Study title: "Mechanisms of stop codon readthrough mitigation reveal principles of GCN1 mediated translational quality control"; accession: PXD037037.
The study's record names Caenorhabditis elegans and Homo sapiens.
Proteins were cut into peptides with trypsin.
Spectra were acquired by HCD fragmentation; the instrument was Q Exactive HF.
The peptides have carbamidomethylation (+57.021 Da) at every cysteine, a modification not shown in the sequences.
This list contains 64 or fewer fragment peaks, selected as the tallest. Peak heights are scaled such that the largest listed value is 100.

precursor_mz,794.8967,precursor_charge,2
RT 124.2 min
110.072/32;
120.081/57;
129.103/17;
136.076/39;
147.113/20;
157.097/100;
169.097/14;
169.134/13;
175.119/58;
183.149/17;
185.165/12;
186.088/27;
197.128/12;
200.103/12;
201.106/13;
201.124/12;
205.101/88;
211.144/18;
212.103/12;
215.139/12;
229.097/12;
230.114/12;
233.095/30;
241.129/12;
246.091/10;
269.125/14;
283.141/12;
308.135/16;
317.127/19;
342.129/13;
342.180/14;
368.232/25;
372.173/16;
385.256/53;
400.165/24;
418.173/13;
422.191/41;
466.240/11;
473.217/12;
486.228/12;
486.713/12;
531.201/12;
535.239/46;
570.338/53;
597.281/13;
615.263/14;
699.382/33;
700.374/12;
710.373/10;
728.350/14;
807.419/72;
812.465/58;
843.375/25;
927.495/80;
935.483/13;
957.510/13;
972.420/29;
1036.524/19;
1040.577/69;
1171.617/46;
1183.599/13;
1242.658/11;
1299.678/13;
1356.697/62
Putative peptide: TMGGAMLDLEGQPLR
Confidence: confident
Modified residues: none
Formula: C66H113N19O22S2
Bond coverage: 11 of 14
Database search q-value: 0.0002
Protein match: Putative inositol monophosphatase 3 (gpap-1, Q5ZEQ3)
Protein positions: 301-315
Measured neutral mass: 1587.779 Da
Order not shown by the fragments: T1-M2, G11-Q12, P13-L14
Peak labels:
175.119,y1
183.149,int. PL-CO
186.088,int. GQ
205.101,a2
211.144,int. PL
233.095,b2
246.091,int. MGG
283.141,int. GQP
317.127,int. MGGA
368.232,y3-NH3
385.256,y3
400.165,b5-H2O
418.173,b5
570.338,y5
699.382,y6
812.465,y7
927.495,y8
1040.577,y9
1171.617,y10
1242.658,y11
1299.678,y12
1356.697,y13